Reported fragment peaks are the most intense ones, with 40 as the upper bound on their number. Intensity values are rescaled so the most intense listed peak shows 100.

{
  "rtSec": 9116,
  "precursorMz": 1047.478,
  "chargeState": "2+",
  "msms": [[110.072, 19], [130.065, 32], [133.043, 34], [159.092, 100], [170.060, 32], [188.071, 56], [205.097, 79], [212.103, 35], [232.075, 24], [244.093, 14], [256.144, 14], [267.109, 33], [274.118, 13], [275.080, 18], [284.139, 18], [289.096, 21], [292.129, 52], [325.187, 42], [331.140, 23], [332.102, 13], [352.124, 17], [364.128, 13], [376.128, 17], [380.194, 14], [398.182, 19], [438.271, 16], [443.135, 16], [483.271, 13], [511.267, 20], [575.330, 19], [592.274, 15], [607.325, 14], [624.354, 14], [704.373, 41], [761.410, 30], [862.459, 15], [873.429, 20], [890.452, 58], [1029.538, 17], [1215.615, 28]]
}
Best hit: WPNLIHEPLDQGNC[Carbamidomethyl]AGSW [confident, 99%]
Modified residues: carbamidomethylation on C14
Molecular formula: C93H132N26O28S
Calculated mass: 2092.9425 Da
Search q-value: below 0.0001
From protein: Tubulointerstitial nephritis antigen-like (TINAGL1, Q9GZM7)
Location: 213-230
Taxon: Homo sapiens
Cleavage: one end was not made by the enzyme
Interpreted peaks:
* 159.092 = imm(W)
* 205.097 = y_1
* 890.452 = b_7
* 292.129 = y_2
* 325.187 = int PNL
* 704.373 = int PNLIHE
* 212.103 = int PN
* 133.043 = imm(C(cam))
* 267.109 = int HE
* 761.410 = b_6
* 1215.615 = b_10
* 232.075 = int C[Carbamidomethyl]A
* 331.140 = y_3-H2O
* 289.096 = int C[Carbamidomethyl]AG
* 873.429 = b_7-NH3
* 511.267 = b_4
* 110.072 = imm(H)
* 575.330 = int PNLIH
* 398.182 = b_3
* 275.080 = int NC[Carbamidomethyl]
* 284.139 = b_2
* 376.128 = int C[Carbamidomethyl]AGS
* 438.271 = int PNLI
* 862.459 = a_7
* 244.093 = int DQ
* 256.144 = a_2
* 624.354 = b_5
* 380.194 = int IHE
* 607.325 = b_5-NH3
* 483.271 = a_4
* 274.118 = y_2-H2O
* 332.102 = int GNC[Carbamidomethyl]

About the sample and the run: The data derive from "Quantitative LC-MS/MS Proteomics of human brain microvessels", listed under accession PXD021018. The biological material was derived from Homo sapiens. Recorded for this sample: material: brain microvessels; extract: tryptic peptides (FASP). Digestion of the proteins employed trypsin. Spectra were acquired by HCD fragmentation; the instrument was Q Exactive HF.